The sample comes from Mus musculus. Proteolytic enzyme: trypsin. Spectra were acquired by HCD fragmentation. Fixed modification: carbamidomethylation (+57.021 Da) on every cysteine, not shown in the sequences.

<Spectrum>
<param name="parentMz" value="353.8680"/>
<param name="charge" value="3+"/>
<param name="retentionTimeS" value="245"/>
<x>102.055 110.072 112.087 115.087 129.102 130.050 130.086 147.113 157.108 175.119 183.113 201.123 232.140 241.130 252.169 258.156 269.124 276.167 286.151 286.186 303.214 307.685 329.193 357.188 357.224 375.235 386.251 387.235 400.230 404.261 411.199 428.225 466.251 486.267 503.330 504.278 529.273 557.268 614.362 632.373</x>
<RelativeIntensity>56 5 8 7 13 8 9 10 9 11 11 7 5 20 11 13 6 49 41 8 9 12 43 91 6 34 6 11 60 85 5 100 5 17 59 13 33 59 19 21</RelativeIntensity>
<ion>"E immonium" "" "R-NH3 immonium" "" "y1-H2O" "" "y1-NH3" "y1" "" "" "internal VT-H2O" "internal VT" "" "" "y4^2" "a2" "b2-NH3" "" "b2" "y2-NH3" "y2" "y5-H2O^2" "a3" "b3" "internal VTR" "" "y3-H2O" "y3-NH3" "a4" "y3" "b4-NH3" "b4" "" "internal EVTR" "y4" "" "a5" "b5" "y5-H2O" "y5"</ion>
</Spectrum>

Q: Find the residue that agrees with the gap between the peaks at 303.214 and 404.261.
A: The peaks are 101.047 apart, matching threonine (T) with residue mass 101.048.

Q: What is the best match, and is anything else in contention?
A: REAAEVTRK, 0.99

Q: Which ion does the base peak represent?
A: The ion observed at m/z 428.225 is b4. It represents the first 4 residues (REAA), charge 1+.

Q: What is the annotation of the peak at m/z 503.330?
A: The m/z 503.330 peak is y4, meaning the last 4 residues (VTRK), charge 1+.

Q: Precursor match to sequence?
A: Computed m/z 353.8684, giving -1.0 ppm error.

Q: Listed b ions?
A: b2, b3, b4 and b5.